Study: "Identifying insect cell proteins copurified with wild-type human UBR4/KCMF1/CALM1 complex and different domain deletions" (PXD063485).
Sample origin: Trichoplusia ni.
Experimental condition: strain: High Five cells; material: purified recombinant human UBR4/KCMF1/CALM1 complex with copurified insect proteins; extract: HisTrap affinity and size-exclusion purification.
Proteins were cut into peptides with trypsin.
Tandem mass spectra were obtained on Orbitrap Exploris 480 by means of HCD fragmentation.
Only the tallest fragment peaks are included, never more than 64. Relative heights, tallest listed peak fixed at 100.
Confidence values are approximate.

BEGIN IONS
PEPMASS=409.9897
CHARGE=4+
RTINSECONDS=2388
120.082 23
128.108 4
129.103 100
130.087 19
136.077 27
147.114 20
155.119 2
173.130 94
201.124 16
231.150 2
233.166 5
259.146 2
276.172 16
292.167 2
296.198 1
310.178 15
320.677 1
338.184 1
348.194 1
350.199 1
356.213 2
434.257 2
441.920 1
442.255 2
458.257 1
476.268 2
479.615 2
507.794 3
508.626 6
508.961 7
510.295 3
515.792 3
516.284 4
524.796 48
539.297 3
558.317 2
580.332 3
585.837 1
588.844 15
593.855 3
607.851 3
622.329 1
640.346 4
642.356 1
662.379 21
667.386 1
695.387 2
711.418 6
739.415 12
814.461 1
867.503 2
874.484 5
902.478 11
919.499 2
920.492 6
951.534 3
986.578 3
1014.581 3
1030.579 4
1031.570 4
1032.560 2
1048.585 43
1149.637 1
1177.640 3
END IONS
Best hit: ISIFKPGLRDTVYK (prob. 0.99)
PTMs: none
Theoretical neutral mass: 1635.9348 Da
Intensity explained: 83%
Cleavages seen: 9 of 13
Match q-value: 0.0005
From protein: Single-stranded DNA-binding protein, mitochondrial (LOC113508427, A0A7E5X262)
Organism: Trichoplusia ni
Order taken from the database: G7-D10, T11-V12
Peak annotations: {"F immonium": 120.08, "y1-H2O": 129.10, "y1-NH3": 130.09, "Y immonium": 136.08, "y1": 147.11, "a2": 173.13, "b2": 201.12, "FK internal": 276.17, "y2-H2O": 292.17, "b3-H2O": 296.20, "y2": 310.18, "SIF internal": 348.19, "y9+++": 350.20, "y11+++": 441.92, "y11+++ iso1": 442.26, "y8++": 476.27, "y12+++": 479.62, "y13+++": 508.63, "y13+++ iso1": 508.96, "y4": 510.30, "y9-H2O++": 515.79, "y9-NH3++": 516.28, "y9++": 524.80, "PGLRD internal": 539.30, "y10-NH3++": 580.33, "y10++": 588.84, "PGLRDT internal": 640.35, "y11++": 662.38, "y8": 951.53, "y9-H2O": 1030.58, "y9": 1048.59}